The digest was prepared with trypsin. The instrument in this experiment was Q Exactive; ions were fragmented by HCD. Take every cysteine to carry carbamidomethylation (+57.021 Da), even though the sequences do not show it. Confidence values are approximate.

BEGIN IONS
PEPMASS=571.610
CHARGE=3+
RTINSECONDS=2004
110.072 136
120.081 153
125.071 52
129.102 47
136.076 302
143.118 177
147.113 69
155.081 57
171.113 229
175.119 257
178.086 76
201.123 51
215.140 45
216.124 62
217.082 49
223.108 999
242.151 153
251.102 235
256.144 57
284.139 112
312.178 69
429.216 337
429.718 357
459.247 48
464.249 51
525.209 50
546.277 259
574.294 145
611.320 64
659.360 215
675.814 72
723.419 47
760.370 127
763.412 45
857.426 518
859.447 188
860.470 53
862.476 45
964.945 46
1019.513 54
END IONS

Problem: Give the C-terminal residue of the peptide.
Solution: Arginine (R)

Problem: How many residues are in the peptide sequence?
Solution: The peptide has 14 residues.

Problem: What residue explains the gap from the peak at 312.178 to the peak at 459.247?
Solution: The gap is 147.069, which matches phenylalanine (F), residue mass 147.068.

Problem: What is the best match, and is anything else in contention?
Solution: SYITDNCSLLSFHR
P(correct): 99%

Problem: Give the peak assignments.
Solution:
mz,ion
175.119,y(1)
312.178,y(2)
459.247,y(3)
546.277,y(4)
659.360,y(5)
1019.513,y(8)
251.102,b(2)
223.108,a(2)
201.123,int(SL)
215.140,int(IT)
217.082,int(TD)
110.072,Imm-H
120.081,Imm-F
136.076,Imm-Y
Probably mixed in: LLHDQVGVIQFGPYK/3 at m/z 571.98, with y(1) 147.113, y(4) 464.249, y(5) 611.320, b(7) 763.412, b(8) 862.476